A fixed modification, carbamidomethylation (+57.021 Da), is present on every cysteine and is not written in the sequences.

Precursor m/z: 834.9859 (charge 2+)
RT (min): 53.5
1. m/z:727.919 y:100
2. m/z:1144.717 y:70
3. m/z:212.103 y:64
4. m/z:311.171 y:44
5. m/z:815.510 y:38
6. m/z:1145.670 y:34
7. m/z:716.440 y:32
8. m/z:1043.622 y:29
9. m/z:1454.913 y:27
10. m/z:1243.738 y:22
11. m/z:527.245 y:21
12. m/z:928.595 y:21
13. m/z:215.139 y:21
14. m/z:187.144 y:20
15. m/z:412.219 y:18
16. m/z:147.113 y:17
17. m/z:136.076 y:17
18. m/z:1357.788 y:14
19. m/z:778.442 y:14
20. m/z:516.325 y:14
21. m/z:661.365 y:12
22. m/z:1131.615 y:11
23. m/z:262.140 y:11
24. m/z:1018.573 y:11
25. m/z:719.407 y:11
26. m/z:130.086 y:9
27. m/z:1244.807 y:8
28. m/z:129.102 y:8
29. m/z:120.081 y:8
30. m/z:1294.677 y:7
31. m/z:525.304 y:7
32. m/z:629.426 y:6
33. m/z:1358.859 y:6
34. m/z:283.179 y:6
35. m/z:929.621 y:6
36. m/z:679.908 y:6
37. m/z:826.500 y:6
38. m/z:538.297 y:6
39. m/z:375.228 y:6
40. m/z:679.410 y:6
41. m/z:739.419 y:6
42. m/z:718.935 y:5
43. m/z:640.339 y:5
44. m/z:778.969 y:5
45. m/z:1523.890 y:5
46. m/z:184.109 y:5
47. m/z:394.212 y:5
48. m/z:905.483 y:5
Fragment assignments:
  147.11 y1
  516.33 y5
  716.44 y7
  815.51 y8
  928.60 y9
  1043.62 y10
  1243.74 y12
  1357.79 y13
  727.92 y14++
  778.44 y15++
  215.14 b2
  525.30 b5
  129.10 y1-H2O
  130.09 y1-NH3
  719.41 y14-NH3++
  187.14 a2
  184.11 internal PN-CO
  212.10 internal PN
  311.17 internal PNV
  412.22 internal TPNV
  527.25 internal PNVTD
Candidate: LTPNVTDIVSIARAAK (confident, 99%)
Mods: none
Elemental formula: C73H129N21O23
Precursor mass error: +0.1 ppm
Matched intensity: 63%
Cleavages seen: 11 of 15
Protein: Dihydropyrimidine dehydrogenase [NADP(+)] (DPYD, Q12882)
Protein positions: 710-725
Protein's organism: Homo sapiens

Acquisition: Sample origin: Homo sapiens. Proteins were proteolysed with trypsin. Peptide fragmentation: HCD.